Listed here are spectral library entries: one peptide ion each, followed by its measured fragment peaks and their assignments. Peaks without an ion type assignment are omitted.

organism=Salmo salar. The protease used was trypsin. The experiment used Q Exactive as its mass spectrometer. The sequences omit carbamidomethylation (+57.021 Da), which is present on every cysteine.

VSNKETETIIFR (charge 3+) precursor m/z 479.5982
158.092 18 y1-NH3
305.161 26 y2-NH3
322.187 43 y2
330.176 7 int(SNK)
418.246 13 y3-NH3
435.271 100 y3
459.219 11 int(SNKE)
548.355 44 y4
649.403 52 y5
778.446 22 y6
861.477 14 y7-H2O
879.492 50 y7
1008.536 43 y8
1136.621 4 y9
Probability: 99%